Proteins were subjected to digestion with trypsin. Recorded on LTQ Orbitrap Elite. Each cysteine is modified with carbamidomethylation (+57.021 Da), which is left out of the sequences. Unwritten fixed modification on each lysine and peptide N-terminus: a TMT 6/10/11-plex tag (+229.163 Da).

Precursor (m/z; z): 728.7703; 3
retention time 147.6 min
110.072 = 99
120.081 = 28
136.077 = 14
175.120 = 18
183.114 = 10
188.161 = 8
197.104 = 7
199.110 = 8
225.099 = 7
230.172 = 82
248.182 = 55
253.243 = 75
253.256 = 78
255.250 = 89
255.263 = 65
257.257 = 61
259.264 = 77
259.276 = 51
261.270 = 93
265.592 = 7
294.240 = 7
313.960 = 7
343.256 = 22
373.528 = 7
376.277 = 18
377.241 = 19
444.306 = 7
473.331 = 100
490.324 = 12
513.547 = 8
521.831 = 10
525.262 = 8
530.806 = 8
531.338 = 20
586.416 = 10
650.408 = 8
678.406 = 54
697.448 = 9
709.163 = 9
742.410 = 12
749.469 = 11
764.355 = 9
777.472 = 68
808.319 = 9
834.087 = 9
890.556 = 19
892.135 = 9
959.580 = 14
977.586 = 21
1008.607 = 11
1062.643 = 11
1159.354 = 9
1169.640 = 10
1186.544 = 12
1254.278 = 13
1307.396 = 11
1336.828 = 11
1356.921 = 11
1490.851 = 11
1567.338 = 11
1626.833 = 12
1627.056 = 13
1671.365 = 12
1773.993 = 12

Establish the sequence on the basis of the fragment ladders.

The precursor m/z of 728.7703 at charge 3+ translates to a neutral mass of 2183.289 Da.

The y ladder begins at 19.018 (water plus a proton) and is read from the C-terminus:
y1 376.277: +357.259 = K(+229.16)
y2 473.331: +97.054 = P
y3 586.416: +113.085 = L/I
From the last y ion to the whole peptide (MH+): 1597.88 = a gap, left open

b ladder, starting at 1.007 for a proton, read from the N-terminus:
b1 343.256: +342.249 = L/I with the terminal +229.16
b2 444.306: +101.050 = T
b3 531.338: +87.032 = S
b4 678.406: +147.068 = F
b5 777.472: +99.066 = V
b6 890.556: +113.084 = L/I
b7 977.586: +87.030 = S

The complement of y 586.416 lies 621.30 from b 977.586: a gap, left open

Combined: LTSFVLS<gap 621.30>LPK. These steps give only the mass of each gap. Each L may be isoleucine.

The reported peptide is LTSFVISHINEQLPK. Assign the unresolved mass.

Gap 621.30 -> HINEQ (621.287)
The whole peptide comes to 2183.272 Da, against 2183.289 measured.

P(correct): 99%
Ions assigned: 110.072 = immonium H; 120.081 = immonium F; 230.172 = tag ion; 343.256 = b1+; 376.277 = y1+; 444.306 = b2+; 473.331 = y2+; 531.338 = b3+; 586.416 = y3+; 650.408 = a4+; 678.406 = b4+; 697.448 = y4-NH3+; 777.472 = b5+; 890.556 = b6+; 959.580 = b7-H2O+; 977.586 = b7+